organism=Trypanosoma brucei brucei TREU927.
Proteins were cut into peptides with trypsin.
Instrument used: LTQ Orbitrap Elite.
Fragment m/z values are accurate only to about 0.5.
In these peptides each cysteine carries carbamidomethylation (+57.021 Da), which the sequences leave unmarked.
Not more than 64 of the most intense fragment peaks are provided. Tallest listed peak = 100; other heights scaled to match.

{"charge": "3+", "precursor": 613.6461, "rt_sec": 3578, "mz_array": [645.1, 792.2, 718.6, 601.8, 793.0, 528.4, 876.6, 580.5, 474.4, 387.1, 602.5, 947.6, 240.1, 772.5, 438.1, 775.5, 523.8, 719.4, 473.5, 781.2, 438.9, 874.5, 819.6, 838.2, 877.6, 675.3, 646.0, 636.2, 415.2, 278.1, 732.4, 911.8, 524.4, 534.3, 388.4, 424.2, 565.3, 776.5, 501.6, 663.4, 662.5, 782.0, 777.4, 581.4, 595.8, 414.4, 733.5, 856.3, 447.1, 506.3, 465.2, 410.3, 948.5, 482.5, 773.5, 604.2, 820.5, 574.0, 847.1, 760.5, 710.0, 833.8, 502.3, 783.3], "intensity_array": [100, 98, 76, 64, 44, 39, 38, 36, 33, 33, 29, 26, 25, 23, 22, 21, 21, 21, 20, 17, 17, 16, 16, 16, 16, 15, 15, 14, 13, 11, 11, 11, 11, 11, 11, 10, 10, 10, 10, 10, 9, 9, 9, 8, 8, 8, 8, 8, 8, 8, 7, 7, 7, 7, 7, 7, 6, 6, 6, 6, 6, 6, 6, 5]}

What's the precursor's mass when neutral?
Evaluating 3 × (m/z − 1.00728) gives 1837.916 Da.

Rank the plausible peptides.
1. QQFFEIVAGSGFIHMK (confident)

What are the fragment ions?
278.1 [y2]; 415.2 [y3]; 528.4 [y4]; 675.3 [y5]; 732.4 [y6]; 819.6 [y7]; 410.3 [y7++]; 876.6 [y8]; 947.6 [y9]; 474.4 [y9++]; 523.8 [y10++]; 580.5 [y11++]; 645.1 [y12++]; 718.6 [y13++]; 792.2 [y14++]; 856.3 [y15++]; 482.5 [b8++]; 662.5 [b5-H2O]; 663.4 [b5-NH3]; 775.5 [b6-H2O]; 874.5 [b7-H2O]; 574.0 [b11-H2O++]; 772.5 [b14-H2O++]; 838.2 [b15-H2O++]; 473.5 [b8-H2O++ or y13-H2O+++]; 820.5 [y7 isotope]; 877.6 [y8 isotope]; 948.5 [y9 isotope]

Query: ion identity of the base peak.
The signal at m/z 645.1 corresponds to y12++, namely the last 12 residues (EIVAGSGFIHMK), charge 2+.

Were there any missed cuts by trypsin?
It has none.

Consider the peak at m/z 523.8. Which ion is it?
m/z 523.8 = y10++; the last 10 residues (VAGSGFIHMK), charge 2+.

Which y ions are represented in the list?
y2, y3, y4, y5, y6, y7, y8, y9, y10, y11, y12, y13, y14 and y15.